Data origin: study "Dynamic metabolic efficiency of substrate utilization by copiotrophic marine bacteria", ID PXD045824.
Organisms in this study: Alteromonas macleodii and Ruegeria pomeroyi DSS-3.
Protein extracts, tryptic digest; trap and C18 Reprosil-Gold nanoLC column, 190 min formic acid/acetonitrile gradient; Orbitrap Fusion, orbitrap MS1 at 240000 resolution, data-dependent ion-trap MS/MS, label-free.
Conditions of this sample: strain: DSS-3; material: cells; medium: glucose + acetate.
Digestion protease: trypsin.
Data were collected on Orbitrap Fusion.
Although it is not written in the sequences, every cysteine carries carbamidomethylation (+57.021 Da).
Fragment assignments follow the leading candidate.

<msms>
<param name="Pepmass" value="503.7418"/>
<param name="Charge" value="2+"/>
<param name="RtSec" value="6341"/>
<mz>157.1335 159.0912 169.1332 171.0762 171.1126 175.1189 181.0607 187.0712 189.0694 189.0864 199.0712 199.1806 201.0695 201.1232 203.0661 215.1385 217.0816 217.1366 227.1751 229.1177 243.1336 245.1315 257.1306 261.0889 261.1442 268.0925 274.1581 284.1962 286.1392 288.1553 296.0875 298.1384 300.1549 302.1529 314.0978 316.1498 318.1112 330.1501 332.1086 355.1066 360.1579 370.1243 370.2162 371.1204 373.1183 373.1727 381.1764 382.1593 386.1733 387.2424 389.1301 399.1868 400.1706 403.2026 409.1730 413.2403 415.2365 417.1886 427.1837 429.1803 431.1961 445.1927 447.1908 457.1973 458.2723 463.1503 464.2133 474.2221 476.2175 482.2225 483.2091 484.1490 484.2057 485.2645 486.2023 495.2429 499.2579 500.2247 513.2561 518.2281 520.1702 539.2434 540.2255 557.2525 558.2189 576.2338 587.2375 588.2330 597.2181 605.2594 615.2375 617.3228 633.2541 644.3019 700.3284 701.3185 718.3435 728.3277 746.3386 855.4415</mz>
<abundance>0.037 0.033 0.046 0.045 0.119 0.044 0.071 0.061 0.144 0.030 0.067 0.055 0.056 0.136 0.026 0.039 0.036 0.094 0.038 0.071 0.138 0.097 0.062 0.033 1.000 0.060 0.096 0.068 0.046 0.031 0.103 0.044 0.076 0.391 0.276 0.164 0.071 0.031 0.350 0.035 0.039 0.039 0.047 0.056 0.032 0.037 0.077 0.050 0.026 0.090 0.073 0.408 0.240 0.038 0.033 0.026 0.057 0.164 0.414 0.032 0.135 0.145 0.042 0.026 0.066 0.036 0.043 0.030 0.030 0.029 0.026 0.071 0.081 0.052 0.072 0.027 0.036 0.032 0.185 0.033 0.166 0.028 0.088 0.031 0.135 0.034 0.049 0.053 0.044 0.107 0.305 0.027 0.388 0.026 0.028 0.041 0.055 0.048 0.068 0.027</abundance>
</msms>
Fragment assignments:
y2 261.1442
b4-H2O 427.1837
internal-IMG 302.1529
b6 633.2541
b3 332.1086
b6-H2O 615.2375
b3-H2O 314.0978
internal-SDI 316.1498
b4 445.1927
y2-H2O 243.1336
b5-H2O 558.2189
a6 605.2594
b7 746.3386
internal-GII 284.1962
b2-H2O 199.0712
internal-IMGI 415.2365
a7 718.3435
b7-H2O 728.3277
internal-SDI-H2O 298.1384
internal-SDIM 447.1908
internal-DIM 360.1579
b2 217.0816
b5 576.2338
a2 189.0864
y4-H2O 413.2403
Best candidate: ESDIMGIIE
P(correct): 99%
Mods: none
Calculated monoisotopic mass: 1005.4689 Da
Matched intensity: 47%
Bond coverage: 6 of 8
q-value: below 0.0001
Measured neutral mass: 1005.469 Da
Order not fixed by the main ion series: E1-S2, I8-E9